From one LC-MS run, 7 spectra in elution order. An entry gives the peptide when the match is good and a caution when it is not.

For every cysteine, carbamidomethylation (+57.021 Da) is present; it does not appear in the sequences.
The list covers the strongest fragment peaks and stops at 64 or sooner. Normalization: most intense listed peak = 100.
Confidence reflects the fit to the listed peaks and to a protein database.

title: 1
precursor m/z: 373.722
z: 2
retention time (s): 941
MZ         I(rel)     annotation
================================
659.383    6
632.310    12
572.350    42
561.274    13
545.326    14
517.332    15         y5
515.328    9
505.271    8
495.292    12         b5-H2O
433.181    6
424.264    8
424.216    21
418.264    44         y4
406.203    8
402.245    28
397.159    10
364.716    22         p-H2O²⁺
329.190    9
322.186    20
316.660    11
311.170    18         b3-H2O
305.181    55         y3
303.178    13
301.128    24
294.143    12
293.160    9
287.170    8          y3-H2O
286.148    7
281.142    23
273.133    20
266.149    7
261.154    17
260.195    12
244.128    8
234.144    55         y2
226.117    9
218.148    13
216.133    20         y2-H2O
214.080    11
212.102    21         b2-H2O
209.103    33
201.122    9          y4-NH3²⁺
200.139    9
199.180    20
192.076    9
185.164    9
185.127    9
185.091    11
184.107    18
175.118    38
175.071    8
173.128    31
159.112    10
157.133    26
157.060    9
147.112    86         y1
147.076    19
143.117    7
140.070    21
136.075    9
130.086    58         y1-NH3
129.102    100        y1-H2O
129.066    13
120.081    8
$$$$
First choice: QTVLASK, probability 99%
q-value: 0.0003; Observed mass: 745.429 Da

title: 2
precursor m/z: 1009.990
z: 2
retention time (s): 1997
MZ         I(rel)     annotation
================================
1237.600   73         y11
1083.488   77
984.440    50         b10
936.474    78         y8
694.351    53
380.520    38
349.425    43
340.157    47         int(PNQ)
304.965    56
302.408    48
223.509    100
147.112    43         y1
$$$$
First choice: ASTSLANHSDVPNQYSTVK, probability 60%
Observed mass: 2017.965 Da

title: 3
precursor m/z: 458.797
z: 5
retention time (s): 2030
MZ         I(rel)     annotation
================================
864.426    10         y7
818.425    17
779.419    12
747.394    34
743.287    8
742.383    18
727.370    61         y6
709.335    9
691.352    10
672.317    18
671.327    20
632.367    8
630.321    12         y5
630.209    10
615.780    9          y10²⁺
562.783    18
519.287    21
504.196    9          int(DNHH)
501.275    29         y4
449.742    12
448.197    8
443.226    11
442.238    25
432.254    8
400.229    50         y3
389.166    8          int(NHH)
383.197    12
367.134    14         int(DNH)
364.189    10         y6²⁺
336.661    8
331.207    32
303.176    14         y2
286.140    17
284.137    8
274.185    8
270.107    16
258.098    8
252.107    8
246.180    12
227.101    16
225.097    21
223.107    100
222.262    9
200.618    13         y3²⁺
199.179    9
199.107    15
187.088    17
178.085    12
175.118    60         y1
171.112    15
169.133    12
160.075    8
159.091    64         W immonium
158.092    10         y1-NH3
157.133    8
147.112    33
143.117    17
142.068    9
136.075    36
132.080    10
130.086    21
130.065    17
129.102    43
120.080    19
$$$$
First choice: MMSHCNLWDNHHPETPQR, probability 90%
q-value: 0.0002; Observed mass: 2288.949 Da

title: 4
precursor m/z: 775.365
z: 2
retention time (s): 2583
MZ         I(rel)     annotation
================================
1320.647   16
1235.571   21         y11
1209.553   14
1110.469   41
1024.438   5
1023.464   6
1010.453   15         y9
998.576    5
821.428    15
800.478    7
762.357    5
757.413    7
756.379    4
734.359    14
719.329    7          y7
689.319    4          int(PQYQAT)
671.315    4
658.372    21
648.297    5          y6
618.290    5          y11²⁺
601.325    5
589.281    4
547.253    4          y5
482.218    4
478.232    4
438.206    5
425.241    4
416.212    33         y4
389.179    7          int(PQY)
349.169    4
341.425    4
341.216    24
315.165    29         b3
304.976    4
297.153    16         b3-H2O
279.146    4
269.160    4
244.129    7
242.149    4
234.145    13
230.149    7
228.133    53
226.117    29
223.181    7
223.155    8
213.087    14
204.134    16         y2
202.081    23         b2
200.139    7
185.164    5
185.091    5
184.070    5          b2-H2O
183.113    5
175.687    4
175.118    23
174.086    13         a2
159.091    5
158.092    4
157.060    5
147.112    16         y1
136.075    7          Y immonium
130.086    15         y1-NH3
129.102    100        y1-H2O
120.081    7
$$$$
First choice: NSLPQYQATMPDGK, probability 99%
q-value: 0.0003; Observed mass: 1548.715 Da

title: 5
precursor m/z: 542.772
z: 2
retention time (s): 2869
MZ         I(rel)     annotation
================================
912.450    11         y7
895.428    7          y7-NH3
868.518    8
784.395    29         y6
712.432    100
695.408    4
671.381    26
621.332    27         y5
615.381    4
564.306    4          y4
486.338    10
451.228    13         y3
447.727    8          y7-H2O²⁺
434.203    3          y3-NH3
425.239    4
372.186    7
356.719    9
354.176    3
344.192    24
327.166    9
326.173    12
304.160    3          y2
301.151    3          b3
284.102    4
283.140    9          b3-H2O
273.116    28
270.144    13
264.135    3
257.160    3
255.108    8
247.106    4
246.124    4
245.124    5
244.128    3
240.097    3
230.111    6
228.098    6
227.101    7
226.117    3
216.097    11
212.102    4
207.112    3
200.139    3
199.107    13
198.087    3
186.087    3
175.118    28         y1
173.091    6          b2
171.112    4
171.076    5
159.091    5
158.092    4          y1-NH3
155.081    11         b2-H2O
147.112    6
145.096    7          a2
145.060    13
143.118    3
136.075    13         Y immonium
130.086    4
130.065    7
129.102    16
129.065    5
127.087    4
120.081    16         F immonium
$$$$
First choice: ATQYGIFER, probability 99%
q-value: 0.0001; Observed mass: 1083.529 Da
Further peaks fit a co-eluting peptide: SGAGVPEVVLR, 2+, precursor 542.31. Ions: 145.060 -> b2, 216.097 -> b3, 273.116 -> b4, 372.186 -> b5, 486.338 -> y4, 615.381 -> y5, 712.432 -> y6, 868.518 -> y8

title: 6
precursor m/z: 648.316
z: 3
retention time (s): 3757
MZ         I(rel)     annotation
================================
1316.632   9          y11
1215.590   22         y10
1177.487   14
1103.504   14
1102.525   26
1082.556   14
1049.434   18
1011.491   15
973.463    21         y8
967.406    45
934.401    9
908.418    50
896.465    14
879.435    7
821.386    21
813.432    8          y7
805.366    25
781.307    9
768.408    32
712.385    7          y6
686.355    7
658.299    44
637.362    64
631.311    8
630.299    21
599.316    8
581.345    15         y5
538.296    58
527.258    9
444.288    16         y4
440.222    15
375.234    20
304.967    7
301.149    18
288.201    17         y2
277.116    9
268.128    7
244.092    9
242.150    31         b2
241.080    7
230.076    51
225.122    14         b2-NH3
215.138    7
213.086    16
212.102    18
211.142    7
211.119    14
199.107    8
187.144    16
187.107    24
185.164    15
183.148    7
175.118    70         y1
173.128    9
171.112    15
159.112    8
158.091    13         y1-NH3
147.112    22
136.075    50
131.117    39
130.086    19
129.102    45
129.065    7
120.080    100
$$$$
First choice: LQEGAQTLECTMHGVLR, probability 99%
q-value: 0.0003; Observed mass: 1941.926 Da

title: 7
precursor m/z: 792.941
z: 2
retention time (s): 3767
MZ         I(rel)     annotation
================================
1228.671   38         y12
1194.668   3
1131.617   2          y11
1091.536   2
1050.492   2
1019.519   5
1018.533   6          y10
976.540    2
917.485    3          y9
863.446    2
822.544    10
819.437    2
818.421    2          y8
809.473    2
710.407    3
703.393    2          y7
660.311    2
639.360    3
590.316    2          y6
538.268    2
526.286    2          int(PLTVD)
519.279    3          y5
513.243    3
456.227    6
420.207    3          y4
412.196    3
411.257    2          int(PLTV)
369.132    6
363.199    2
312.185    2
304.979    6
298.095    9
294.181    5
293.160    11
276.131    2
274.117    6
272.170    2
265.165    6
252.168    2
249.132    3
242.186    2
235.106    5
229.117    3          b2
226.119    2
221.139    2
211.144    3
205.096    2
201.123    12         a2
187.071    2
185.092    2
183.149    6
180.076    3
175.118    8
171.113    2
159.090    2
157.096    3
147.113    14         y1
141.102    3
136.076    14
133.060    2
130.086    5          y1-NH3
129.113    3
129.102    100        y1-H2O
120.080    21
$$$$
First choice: DLKPLTVDLAVGSEK, probability 99%
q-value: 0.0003; Observed mass: 1583.867 Da

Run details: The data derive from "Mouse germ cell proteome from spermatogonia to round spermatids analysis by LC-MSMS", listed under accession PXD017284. This one is from Mus musculus. Sample conditions: material: male germ cells; fraction: fraction 2. The enzyme used for digestion was trypsin. Tandem mass spectra were obtained on Q Exactive HF by means of HCD fragmentation.